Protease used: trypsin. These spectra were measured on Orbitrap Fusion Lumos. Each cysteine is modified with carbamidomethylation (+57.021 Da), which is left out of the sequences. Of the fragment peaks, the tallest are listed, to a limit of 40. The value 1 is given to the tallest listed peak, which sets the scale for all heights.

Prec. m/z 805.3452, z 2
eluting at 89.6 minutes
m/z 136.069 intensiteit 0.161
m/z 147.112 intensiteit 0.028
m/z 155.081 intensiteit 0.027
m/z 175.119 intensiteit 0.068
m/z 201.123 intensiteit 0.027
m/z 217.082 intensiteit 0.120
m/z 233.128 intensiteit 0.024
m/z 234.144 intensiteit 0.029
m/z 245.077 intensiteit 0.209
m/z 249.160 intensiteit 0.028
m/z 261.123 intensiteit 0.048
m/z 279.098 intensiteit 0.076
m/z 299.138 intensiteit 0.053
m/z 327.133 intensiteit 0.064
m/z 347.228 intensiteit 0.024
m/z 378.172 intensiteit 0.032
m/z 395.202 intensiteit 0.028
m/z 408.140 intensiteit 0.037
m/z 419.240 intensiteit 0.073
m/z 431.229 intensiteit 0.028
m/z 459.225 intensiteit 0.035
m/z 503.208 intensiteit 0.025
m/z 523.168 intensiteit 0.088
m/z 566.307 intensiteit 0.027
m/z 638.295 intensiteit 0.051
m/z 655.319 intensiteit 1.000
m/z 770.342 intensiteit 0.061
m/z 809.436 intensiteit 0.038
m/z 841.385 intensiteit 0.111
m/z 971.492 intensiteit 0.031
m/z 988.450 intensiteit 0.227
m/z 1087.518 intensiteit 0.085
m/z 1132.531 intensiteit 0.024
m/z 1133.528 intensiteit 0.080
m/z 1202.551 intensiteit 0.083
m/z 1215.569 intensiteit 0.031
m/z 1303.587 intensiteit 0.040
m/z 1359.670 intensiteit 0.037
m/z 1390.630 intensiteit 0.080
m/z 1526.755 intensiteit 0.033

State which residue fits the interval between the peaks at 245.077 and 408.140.
The match is tyrosine (Y): gap 163.063, residue mass 163.063.

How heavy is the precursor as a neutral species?
It comes to 1608.676 Da, via (m/z − 1.00728) × 2.

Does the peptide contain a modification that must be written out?
Yes, this peptide has deamidation on N1.

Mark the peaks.
175.119 = y1+ +R, 395.202 = y3+ +YG, 655.319 = y5+ +PY, 770.342 = y6+ +D, 841.385 = y7+ +A, 988.450 = y8+ +F, 1087.518 = y9+ +V, 1202.551 = y10+ +D, 245.077 = b2+ +N[Deamidated]E, 408.140 = b3+ +Y, 523.168 = b4+ +D, 378.172 = y3-NH3+, 638.295 = y5-NH3+, 217.082 = a2+, 233.128 = int PY-CO, 261.123 = int PY, 279.098 = int YD, 299.138 = int YY-CO, 327.133 = int YY

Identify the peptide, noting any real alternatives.
N[Deamidated]EYDVFADPYYGR (very high, 98%)

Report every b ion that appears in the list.
b2, b3 and b4.

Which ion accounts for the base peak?
At m/z 655.319: y5+, corresponding to the last 5 residues (PYYGR), charge 1+.

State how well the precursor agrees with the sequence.
Referenced to the computed m/z of 805.3439, the error is +1.6 ppm.

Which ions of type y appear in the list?
y1, y3, y5, y6, y7, y8, y9 and y10.